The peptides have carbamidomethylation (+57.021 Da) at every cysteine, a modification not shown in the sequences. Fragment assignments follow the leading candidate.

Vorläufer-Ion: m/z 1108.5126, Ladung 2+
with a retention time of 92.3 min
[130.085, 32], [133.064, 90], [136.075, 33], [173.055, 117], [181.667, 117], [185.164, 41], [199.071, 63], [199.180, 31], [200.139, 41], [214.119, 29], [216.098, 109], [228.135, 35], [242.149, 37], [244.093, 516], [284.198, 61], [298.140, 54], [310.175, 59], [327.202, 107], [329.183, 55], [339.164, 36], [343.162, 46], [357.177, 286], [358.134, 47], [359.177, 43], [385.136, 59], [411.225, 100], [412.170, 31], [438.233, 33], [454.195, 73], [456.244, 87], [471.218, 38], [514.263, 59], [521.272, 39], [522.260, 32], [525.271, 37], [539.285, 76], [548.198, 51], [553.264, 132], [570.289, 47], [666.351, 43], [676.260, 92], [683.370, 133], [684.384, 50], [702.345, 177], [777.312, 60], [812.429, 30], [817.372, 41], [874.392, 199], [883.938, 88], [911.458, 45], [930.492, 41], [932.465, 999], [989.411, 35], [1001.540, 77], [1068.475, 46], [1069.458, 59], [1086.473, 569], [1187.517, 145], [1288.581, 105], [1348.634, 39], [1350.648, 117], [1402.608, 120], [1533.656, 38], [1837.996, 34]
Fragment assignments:
ion	m/z
y2	310.175
y3	411.225
y4	539.285
y5	702.345
y6	817.372
y7	874.392
y8	989.411
y9	1086.473
y10	1187.517
y11	1288.581
y12	1402.608
y13	1533.656
b2	173.055
b3	244.093
b4	357.177
b5	456.244
b6	570.289
b7	683.370
y1-NH3	130.085
y4-H2O	521.272
y4-NH3	522.260
y9-H2O	1068.475
y9-NH3	1069.458
b4-H2O	339.164
b5-H2O	438.233
b6-NH3	553.264
b7-NH3	666.351
a3	216.098
a4	329.183
int(NL-CO)	200.139
int(VN)	214.119
int(NL)	228.135
int(GAL)	242.149
int(ALV)	284.198
int(LVN)	327.202
int(NLM)	359.177
int(PDGD)	385.136
int(PDGDY)	548.198
int(PDGDYQ)	676.260
imm. Y	136.075
Best candidate: DGALVNLMNTTPDGDYQTYK
Confidence: 99%
Modifications: none
Formula: C95H146N24O35S
Precursor error: +0.2 ppm
Explained intensity: 64%
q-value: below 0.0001
Protein match: Pyruvate dehydrogenase E1 component (aceE, P9WIS9)
Residues: 337-356
Precursor neutral mass: 2215.011 Da

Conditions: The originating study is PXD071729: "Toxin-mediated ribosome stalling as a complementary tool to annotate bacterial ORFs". Biological source: Mycobacterium tuberculosis H37Rv. Enzymatic digestion was performed using trypsin. These spectra were measured on Orbitrap Eclipse.